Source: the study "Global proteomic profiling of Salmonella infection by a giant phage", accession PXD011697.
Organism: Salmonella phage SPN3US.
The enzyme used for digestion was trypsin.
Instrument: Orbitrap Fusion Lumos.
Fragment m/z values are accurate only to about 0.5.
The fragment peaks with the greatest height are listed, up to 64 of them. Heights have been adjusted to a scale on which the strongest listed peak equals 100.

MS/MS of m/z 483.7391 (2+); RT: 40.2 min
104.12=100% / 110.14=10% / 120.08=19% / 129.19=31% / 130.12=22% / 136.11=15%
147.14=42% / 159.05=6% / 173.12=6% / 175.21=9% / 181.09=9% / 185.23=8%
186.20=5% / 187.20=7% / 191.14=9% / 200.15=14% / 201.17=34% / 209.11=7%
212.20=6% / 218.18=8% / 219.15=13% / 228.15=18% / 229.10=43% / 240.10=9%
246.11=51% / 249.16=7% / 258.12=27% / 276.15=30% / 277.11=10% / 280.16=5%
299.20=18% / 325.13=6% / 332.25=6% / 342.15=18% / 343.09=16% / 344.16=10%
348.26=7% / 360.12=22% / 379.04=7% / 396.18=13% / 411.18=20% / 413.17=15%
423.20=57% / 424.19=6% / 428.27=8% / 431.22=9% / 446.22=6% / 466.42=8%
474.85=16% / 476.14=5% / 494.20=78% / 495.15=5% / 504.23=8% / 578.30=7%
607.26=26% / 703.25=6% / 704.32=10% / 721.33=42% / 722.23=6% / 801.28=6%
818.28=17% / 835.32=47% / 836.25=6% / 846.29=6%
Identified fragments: Imm-F at 120.08 | y1+ at 147.14 | a2+ at 218.18 | b2-H2O+ at 228.15 | b2-NH3+ at 229.10 | b2+ at 246.11 | y2-H2O+ at 258.12 | y2+ at 276.15 | a3+ at 332.25 | b3-H2O+ at 342.15 | b3+ at 360.12 | y3+ at 423.20 | y3+ isotope at 424.19 | precursor-H2O++ at 474.85 | y4-H2O+ at 476.14 | y4+ at 494.20 | y4+ isotope at 495.15 | y5+ at 607.26 | y6-NH3+ at 704.32 | y6+ at 721.33 | y6+ isotope at 722.23 | y7+ at 835.32 | y7+ isotope at 836.25
Ranked matches:
1. MNNIAFEK	0.99
Modified residues: none | Elemental formula: C42H67N11O13S | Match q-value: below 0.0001 | Protein match: Uncharacterized protein (SPN3US_0227, G5DEX0) | Taxon: Salmonella phage | Neutral mass: 965.464 Da | Order not fixed by the main ion series: none